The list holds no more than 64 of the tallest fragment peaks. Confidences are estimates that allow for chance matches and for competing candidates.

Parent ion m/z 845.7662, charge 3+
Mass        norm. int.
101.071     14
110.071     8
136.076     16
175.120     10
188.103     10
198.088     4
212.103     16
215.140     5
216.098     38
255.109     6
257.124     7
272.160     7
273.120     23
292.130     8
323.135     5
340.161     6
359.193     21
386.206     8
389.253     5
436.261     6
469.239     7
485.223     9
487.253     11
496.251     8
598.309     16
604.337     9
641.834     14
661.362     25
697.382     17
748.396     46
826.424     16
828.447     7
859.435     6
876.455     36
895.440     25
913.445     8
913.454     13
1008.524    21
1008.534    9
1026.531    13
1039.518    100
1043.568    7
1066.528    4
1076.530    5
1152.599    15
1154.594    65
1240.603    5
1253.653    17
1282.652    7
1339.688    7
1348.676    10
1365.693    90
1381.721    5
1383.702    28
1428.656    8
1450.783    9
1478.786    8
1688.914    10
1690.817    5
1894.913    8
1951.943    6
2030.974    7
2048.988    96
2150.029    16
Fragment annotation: imm. Q 101.07 | imm. H 110.07 | imm. Y 136.08 | y1 175.12 | internal-QS-28 188.10 | internal-QS-18 198.09 | internal-TI 215.14 | internal-QS 216.10 | internal-QSG-18 255.11 | internal-QQ 257.12 | internal-QSG 273.12 | internal-YQ 292.13 | y3 389.25 | b4 485.22 | b5 598.31 | y5 604.34 | b11^2 641.83 | y6 661.36 | b6 697.38 | y7 748.40 | b7 826.42 | y8-17 859.44 | y8 876.46 | b8-18 895.44 | b8 913.45 | b9-18 1008.52 | b9 1026.53 | y9 1039.52 | y10 1152.60 | b10 1154.59 | y11 1253.65 | b11 1282.65 | b12-18 1365.69 | y12 1381.72 | b12 1383.70 | b13-18 1478.79
Candidates, best first:
1. (-17.03)-QVHHLVESLQQTIYQSGSQTLR - confident, 99%
PTMs: cyclisation to pyroglutamate on the N-terminus; Elemental formula: C110H175N33O36; Matched intensity: 70%; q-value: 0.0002; Source protein: Surfactin synthase subunit 1 (srfAA, P27206); Order taken from the database: Q1-H4, S18-Q19, T20-L21

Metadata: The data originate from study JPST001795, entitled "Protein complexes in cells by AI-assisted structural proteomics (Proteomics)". Species: Bacillus subtilis subsp. subtilis str. 168. In-cell crosslinking mass spectrometry (DSSO crosslinker) and co-fractionation mass spectrometry were combined to identify protein–protein interactions in Bacillus subtilis 168. The interactions were then modelled with AlphaFold-Multimer. A whole-cell label-free proteome of untreated cells was used to estimate protein abundance. Recorded for this sample: strain: 168. Cleaved with trypsin. Mass spectrometer used: Q Exactive.